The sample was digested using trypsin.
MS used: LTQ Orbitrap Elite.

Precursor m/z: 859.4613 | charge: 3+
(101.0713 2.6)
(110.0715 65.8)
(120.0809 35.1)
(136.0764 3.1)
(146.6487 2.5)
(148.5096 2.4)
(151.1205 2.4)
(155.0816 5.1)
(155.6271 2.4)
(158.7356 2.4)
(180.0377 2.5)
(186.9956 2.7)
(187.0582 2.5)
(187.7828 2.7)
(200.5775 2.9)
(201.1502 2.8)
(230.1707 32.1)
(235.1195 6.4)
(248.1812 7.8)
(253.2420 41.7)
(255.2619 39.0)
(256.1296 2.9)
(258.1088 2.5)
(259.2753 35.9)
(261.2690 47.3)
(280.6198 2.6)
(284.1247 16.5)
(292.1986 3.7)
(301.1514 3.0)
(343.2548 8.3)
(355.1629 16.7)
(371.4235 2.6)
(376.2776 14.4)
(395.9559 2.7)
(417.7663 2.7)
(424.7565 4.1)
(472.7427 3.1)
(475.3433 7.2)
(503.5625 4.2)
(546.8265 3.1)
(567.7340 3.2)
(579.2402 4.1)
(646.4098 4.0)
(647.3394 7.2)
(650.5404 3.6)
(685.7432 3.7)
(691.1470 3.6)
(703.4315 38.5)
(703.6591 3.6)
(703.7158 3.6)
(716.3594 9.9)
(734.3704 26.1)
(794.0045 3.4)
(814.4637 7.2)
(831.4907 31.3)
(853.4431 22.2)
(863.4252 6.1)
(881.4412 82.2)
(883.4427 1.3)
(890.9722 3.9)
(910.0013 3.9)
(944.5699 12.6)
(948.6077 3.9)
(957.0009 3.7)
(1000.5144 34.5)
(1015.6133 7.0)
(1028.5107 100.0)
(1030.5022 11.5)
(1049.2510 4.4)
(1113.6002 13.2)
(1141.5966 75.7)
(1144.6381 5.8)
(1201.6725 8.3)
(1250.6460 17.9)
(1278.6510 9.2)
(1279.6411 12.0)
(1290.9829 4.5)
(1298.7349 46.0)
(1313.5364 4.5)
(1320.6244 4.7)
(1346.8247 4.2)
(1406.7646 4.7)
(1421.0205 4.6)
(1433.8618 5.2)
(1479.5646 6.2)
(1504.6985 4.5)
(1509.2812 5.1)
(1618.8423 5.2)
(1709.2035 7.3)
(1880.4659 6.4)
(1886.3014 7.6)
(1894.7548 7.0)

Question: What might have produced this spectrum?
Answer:
1. [+229.1629]-IGC[+57.0215]SSFFLHPGEALQGGNVK[+229.1629] | firm, 99%

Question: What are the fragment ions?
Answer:
Q immonium 101.0713
H immonium 110.0715
F immonium 120.0809
int(PG) 155.0816
cleaved tag 230.1707
int(HP) 235.1195
int(GEA) 258.1088
int(PGE) 284.1247
b(1) 343.2548
int(PGEA) 355.1629
y(1) 376.2776
y(2) 475.3433
y(4) 646.4098
b(4) 647.3394
y(5) 703.4315
b(5)-H2O 716.3594
b(5) 734.3704
y(6)-NH3 814.4637
y(6) 831.4907
a(6) 853.4431
b(6)-H2O 863.4252
b(6) 881.4412
y(7) 944.5699
a(7) 1000.5144
y(8) 1015.6133
b(7) 1028.5107
a(8) 1113.6002
b(8) 1141.5966
y(10) 1201.6725
b(9) 1278.6510
y(11) 1298.7349

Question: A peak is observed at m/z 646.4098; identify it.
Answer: m/z 646.4098: y(4), the last 4 residues (GNVK), charge 1+.